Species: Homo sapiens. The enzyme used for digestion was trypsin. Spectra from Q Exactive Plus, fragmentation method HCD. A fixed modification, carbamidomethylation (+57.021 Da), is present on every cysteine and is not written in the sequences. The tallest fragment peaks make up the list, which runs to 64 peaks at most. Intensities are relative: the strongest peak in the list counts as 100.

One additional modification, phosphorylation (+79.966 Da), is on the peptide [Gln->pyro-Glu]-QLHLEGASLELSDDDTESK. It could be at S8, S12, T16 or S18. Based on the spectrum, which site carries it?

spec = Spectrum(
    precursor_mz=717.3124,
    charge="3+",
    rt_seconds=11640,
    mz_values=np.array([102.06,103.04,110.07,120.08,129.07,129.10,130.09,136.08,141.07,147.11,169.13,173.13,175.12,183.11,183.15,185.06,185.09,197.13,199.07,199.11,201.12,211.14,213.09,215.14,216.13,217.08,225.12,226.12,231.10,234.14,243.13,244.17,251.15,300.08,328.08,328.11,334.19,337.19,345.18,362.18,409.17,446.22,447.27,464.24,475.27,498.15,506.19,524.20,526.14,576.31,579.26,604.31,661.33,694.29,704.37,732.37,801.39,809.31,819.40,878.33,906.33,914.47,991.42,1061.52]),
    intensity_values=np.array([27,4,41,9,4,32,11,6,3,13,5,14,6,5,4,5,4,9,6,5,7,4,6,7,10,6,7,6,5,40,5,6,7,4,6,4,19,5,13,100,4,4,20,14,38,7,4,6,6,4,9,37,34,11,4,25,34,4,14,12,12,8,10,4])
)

There is a fit between b(8) at 819.40 and b(10) at 1061.52 and S12, and none between b(8) at 819.40 and b(10) at 1061.52 and S8. The observation of y(4) at 464.24, y(5) at 579.26 and y(6) at 694.29 is consistent with S12 and inconsistent with T16. A fit to y(2) at 234.14, y(4) at 464.24 and y(6) at 694.29 is obtained with S12 and not with S18. Site = S12; peptide = [Gln->pyro-Glu]-QLHLEGASLELS[Phospho]DDDTESK.

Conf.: 0.99
Matched peaks: Imm-E = 102.06 | Imm-H = 110.07 | GA internal = 129.07 | y(1)-H2O = 129.10 | y(1)-NH3 = 130.09 | y(1) = 147.11 | SL-CO internal = 173.13 | SL-H2O internal = 183.11 | a(2) = 197.13 | DT-H2O internal = 199.07 | SL internal = 201.12 | TE-H2O internal = 213.09 | LE-CO internal = 215.14 | y(2)-H2O = 216.13 | DT internal = 217.08 | b(2) = 225.12 | TE internal = 231.10 | y(2) = 234.14 | LE internal = 243.13 | LH internal = 251.15 | a(3) = 334.19 | y(3)-H2O = 345.18 | b(3) = 362.18 | y(4)-H2O = 446.22 | a(4) = 447.27 | y(4) = 464.24 | b(4) = 475.27 | a(5) = 576.31 | y(5) = 579.26 | b(5) = 604.31 | b(6) = 661.33 | y(6) = 694.29 | a(7) = 704.37 | b(7) = 732.37 | b(8)-H2O = 801.39 | b(8) = 819.40 | y(8)-H3PO4 = 878.33 | b(9)-H2O = 914.47 | y(9)-H3PO4 = 991.42 | b(10) = 1061.52